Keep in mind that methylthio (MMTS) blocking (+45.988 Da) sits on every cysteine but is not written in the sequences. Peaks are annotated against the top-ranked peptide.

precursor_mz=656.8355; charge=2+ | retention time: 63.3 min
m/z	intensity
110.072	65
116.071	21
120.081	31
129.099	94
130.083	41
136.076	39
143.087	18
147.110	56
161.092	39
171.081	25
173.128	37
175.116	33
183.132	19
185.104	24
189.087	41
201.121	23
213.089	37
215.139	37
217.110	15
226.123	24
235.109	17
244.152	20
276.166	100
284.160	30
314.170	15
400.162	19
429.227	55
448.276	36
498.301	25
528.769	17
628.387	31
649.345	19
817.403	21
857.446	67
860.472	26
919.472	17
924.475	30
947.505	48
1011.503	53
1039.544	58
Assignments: 147.110 y1+, 448.276 y4+, 924.475 y8+, 1011.503 y9+, 189.087 b2+, 860.472 y8-CH4SO+, 947.505 y9-CH4SO+, 284.160 b3-H2O+, 161.092 a2+
Top candidate: TSLSSM[Oxidation]EISTLK
Chance of being right: 90%
Modifications: oxidation on M6; Matched intensity: 25%; Observed mass: 1311.656 Da; Order taken from the database: T1-S2, S5-I8, S9-L11

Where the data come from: The origin of the sample is Campylobacter jejuni subsp. jejuni 81116. The study characterises the oxidative Dsb disulfide-bond system of Campylobacter jejuni, combining structural and biochemical work on two monomeric DsbA proteins. Comparative proteomics of periplasmic extracts compared wild-type cells with a double mutant lacking DsbA1 and C8J_1298, with three biological replicates each, to identify Dsb substrates. Conditions of this sample: strain: 81116; genome: CP000814; material: cells; extract: periplasmic proteins (osmotic shock, TCA precipitation); medium: BHI with 5% fetal bovine serum; time: 16-18 h; setting: microaerobic, 37 °C. The protease used was trypsin. Recorded on Q Exactive.